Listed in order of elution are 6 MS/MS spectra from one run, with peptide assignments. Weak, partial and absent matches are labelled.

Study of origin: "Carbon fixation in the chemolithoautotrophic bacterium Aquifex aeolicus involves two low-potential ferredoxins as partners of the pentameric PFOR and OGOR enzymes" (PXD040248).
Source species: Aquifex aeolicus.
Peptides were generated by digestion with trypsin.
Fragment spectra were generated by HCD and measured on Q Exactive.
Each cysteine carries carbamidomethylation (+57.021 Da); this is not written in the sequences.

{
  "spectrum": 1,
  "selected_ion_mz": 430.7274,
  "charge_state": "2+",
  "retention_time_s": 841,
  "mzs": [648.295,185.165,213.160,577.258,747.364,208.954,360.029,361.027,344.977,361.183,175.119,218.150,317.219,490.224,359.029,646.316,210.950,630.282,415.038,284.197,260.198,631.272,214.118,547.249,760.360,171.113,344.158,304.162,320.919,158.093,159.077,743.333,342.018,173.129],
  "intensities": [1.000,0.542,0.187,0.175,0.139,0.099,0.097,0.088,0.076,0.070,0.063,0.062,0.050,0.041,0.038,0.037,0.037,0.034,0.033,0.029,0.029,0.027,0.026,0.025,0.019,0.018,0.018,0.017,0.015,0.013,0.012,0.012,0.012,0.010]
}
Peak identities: 175.119 is y_1 | 304.162 is y_2 | 361.183 is y_3 | 490.224 is y_4 | 577.258 is y_5 | 648.295 is y_6 | 747.364 is y_7 | 213.160 is b_2 | 284.197 is b_3 | 158.093 is y_1-NH3 | 344.158 is y_3-NH3 | 630.282 is y_6-H2O | 631.272 is y_6-NH3 | 185.165 is a_2 | 159.077 is AS internal | 171.113 is VA internal
Hits:
1. LVASEGER	very strong, 99%
Modified residues: none | Calculated monoisotopic mass: 859.4399 Da | Precursor mass error: +0.3 ppm | Explained intensity: 76% | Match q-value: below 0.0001 | Organism: Aquifex aeolicus | Measured neutral mass: 859.440 Da

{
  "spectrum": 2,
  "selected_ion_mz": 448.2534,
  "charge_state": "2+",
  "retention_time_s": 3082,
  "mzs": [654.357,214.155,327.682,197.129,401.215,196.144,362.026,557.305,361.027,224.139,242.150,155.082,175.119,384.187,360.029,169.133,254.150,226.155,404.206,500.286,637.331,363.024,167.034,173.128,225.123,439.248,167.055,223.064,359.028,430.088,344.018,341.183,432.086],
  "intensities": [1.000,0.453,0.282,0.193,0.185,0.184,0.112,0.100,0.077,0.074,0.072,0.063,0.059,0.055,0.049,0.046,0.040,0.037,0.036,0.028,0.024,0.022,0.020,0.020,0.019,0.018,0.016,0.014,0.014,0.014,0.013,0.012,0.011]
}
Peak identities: 175.119 is y_1 | 401.215 is y_3 | 500.286 is y_4 | 557.305 is y_5 | 654.357 is y_6 | 327.682 is y_6^2 | 242.150 is b_2 | 384.187 is y_3-NH3 | 637.331 is y_6-NH3 | 224.139 is b_2-H2O | 225.123 is b_2-NH3 | 214.155 is a_2 | 439.248 is parent-H2O^2 | 155.082 is PG internal | 169.133 is VP-CO internal | 197.129 is VP internal | 254.150 is PGV internal
Hits:
1. QIPGVPER	very strong, 99%
Modified residues: none | Calculated monoisotopic mass: 894.4923 Da | Precursor mass error: -0.1 ppm | Explained intensity: 81% | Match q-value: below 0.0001 | Organism: Aquifex aeolicus | Measured neutral mass: 894.492 Da

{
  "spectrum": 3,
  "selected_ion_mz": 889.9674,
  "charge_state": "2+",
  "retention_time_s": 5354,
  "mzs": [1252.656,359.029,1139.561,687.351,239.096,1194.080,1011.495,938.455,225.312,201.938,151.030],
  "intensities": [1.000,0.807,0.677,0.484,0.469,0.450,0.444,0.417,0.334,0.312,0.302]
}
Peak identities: 1011.495 is y_8 | 1139.561 is y_10 | 1252.656 is y_11
Hits:
1. GEIQVIGATTVDEYRK	weak, 60%
2. anything else	weak, 40%
Measured neutral mass: 1777.920 Da

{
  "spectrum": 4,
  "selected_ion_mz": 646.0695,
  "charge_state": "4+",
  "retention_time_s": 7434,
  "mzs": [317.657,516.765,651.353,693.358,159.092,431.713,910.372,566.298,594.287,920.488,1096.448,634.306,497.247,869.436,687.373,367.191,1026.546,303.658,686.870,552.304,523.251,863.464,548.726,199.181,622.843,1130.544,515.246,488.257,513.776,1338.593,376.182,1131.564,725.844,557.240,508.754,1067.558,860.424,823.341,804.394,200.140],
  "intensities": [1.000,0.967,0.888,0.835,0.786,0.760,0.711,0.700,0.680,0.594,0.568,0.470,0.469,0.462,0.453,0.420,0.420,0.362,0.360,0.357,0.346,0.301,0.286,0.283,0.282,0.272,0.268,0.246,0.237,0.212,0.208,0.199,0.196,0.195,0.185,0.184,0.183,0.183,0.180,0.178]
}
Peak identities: 557.240 is y_4 | 823.341 is y_6 | 910.372 is y_7 | 1096.448 is y_8 | 548.726 is y_8^2 | 725.844 is y_12^2 | 860.424 is y_15^2 | 497.247 is b_4 | 634.306 is b_5 | 317.657 is b_5^2 | 367.191 is b_6^2 | 431.713 is b_7^2 | 488.257 is b_8^2 | 516.765 is b_9^2 | 566.298 is b_10^2 | 622.843 is b_11^2 | 651.353 is b_12^2 | 686.870 is b_13^2 | 159.092 is imm W | 687.373 is b_13^2+i
Hits:
1. REPNHVELGVLGALWSEHCSYK	very strong, 99%
Modified residues: only the fixed ones | Calculated monoisotopic mass: 2580.2543 Da | Precursor mass error: -2.1 ppm | Explained intensity: 60% | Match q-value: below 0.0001 | Organism: Aquifex aeolicus | Measured neutral mass: 2580.249 Da
Likely co-fragmented peptide: AKEADPVSAFGGIVAFNDK [z=3] - 200.140 is b_2 | 376.182 is y_3 | 515.246 is b_5 | 523.251 is y_4 | 594.287 is y_5 | 693.358 is y_6 | 863.464 is y_8 | 869.436 is b_9 | 920.488 is y_9 | 1067.558 is y_10 | 1130.544 is b_12

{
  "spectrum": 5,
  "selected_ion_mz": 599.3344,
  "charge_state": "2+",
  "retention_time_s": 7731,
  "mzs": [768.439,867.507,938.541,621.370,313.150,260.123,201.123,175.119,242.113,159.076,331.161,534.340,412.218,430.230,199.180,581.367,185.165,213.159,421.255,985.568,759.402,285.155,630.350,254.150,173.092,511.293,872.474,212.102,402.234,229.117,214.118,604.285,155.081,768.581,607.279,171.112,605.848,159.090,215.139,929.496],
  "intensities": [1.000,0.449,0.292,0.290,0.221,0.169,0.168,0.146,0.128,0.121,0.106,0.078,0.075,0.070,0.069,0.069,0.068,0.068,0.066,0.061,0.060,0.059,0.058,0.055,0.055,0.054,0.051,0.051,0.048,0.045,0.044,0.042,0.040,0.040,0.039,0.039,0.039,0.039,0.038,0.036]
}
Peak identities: 175.119 is y_1 | 421.255 is y_3 | 534.340 is y_4 | 621.370 is y_5 | 768.439 is y_6 | 867.507 is y_7 | 938.541 is y_8 | 159.076 is b_2 | 260.123 is b_3 | 331.161 is b_4 | 430.230 is b_5 | 511.293 is y_9-H2O^2 | 242.113 is b_3-H2O | 313.150 is b_4-H2O | 412.218 is b_5-H2O | 759.402 is b_8-H2O | 402.234 is a_5 | 155.081 is TA-H2O internal | 171.112 is AV internal | 173.092 is TA internal | 201.123 is SL internal
Hits:
1. TGTAVFSLFVR	very strong, 99%
Modified residues: none | Calculated monoisotopic mass: 1196.6554 Da | Precursor mass error: -0.9 ppm | Explained intensity: 79% | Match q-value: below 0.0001 | Organism: Aquifex aeolicus | Measured neutral mass: 1196.654 Da

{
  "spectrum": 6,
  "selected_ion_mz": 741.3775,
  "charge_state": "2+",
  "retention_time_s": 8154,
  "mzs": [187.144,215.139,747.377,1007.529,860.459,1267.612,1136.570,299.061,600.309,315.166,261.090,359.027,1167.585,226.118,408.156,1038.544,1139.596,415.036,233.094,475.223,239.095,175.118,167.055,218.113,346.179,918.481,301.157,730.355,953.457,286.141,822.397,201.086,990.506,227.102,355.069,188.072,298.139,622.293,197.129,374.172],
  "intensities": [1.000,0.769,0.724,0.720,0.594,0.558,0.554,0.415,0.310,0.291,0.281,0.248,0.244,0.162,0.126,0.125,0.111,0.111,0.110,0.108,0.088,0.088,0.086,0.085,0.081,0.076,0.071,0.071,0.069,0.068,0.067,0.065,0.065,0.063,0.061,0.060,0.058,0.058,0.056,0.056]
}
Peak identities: 218.113 is y_2 | 315.166 is y_3 | 600.309 is y_5 | 747.377 is y_6 | 860.459 is y_7 | 1007.529 is y_8 | 1136.570 is y_9 | 1267.612 is y_10 | 215.139 is b_2 | 346.179 is b_3 | 475.223 is b_4 | 622.293 is b_5 | 1038.544 is b_8 | 1167.585 is b_9 | 201.086 is y_2-NH3 | 298.139 is y_3-NH3 | 730.355 is y_6-NH3 | 990.506 is y_8-NH3 | 197.129 is b_2-H2O | 187.144 is a_2 | 1139.596 is a_9 | 226.118 is PQ internal | 227.102 is EP internal | 233.094 is ME-CO internal | 261.090 is ME internal | 374.172 is LME internal | 408.156 is MEF internal
Hits:
1. TLMEFLFREPQA	very strong, 99%
Modified residues: none | Calculated monoisotopic mass: 1480.7384 Da | Precursor mass error: +1.4 ppm | Explained intensity: 83% | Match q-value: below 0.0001 | Organism: Aquifex aeolicus | Measured neutral mass: 1480.740 Da